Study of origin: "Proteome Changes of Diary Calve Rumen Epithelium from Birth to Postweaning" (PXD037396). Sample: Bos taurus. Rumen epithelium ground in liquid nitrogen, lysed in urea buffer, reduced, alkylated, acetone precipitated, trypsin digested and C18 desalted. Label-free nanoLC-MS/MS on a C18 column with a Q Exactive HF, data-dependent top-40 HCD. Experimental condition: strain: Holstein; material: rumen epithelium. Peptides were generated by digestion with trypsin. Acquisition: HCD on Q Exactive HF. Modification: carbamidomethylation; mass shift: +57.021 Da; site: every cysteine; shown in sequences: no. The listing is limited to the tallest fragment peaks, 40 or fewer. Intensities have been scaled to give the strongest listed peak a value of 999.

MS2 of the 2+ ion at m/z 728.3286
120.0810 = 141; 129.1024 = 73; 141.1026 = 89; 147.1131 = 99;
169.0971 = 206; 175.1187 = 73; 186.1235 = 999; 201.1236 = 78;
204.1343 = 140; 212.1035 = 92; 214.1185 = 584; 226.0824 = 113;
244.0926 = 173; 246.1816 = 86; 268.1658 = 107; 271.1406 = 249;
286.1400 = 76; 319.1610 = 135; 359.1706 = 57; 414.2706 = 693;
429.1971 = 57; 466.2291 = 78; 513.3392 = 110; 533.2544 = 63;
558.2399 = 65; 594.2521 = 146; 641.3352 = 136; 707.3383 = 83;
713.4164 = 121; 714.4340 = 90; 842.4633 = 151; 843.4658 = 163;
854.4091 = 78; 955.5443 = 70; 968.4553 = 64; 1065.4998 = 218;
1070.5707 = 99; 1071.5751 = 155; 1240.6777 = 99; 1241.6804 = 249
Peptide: ENFPNFLSACEK (confidence 0.99)
Chemical formula: C64H94N16O21S
Calculated monoisotopic mass: 1454.6500 Da
Precursor error: -5.1 ppm
Matched intensity: 19%
Bonds covered: 7 of 11
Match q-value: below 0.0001
Measured neutral mass: 1454.643 Da
Residues the ladder does not order: E1-N2, S8-E11
Peak labels: {"Imm-F": 120.0810, "y1-H2O": 129.1024, "y1": 147.1131, "b2-H2O": 226.0824, "b2": 244.0926, "y9^2+": 533.2544, "y5": 594.2521, "y6": 707.3383, "y7": 854.4091, "y8": 968.4553, "y9": 1065.4998}
Probable second peptide in the scan: NVGLDIEAEVPAVK/2 at m/z 727.40, with b2 214.1185, y2 246.1816, b3 271.1406, y4 414.2706, y5 513.3392, y7 713.4164, y8 842.4633, y9 955.5443, y10 1070.5707, y12 1240.6777